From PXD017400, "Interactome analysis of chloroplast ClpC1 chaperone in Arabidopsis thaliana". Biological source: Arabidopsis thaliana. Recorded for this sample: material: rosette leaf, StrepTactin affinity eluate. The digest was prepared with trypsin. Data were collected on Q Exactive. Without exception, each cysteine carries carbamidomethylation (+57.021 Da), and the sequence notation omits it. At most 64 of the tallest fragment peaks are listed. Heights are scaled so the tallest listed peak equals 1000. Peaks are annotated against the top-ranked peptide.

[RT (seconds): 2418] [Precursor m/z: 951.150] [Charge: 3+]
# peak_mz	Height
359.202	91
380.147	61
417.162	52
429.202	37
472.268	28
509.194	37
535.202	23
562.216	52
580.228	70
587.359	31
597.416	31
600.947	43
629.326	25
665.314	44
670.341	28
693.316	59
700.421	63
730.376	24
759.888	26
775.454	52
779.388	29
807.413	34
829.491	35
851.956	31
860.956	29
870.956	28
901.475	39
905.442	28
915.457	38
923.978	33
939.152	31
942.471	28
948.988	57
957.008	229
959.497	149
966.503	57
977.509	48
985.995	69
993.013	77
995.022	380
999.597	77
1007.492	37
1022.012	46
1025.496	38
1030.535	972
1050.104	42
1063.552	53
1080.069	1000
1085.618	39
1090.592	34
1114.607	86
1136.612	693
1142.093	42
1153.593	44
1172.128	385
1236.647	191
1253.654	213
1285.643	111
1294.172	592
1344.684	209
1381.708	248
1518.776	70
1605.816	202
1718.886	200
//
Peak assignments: 775.454 y(6) | 977.509 y(8) +SD | 1090.592 y(9) +I | 1253.654 y(10) +Y | 1381.708 y(11) +Q | 1518.776 y(12) +H | 759.888 y(12)++ | 1605.816 y(13) +S | 1718.886 y(14) +L | 923.978 y(15)++ +Q | 959.497 y(16)++ +A | 995.022 y(17)++ +A | 1030.535 y(18)++ +A | 1080.069 y(19)++ +V | 1136.612 y(20)++ +L | 1172.128 y(21)++ +A | 1236.647 y(22)++ +E | 1294.172 y(23)++ +D | 1344.684 y(24)++ +T | 380.147 b(3) +YTD | 509.194 b(4) +E | 580.228 b(5) +A | 693.316 b(6) +L | 915.457 y(15)-NH3++ | 985.995 y(17)-H2O++ | 1022.012 y(18)-NH3++ | 1285.643 y(23)-NH3++ | 562.216 b(5)-H2O | 665.314 a(6) | 417.162 internal-TDEA | 429.202 internal-DEAL
Likeliest peptide: YTDEALVAAAQLSHQYISDRFLPDK
Certainty: firm
Modified residues: none; Chemical formula: C128H195N33O41; Cleavages seen: 18 of 24; Measured neutral mass: 2850.428 Da; Order not fixed by the main ion series: S18-D19, R20-K25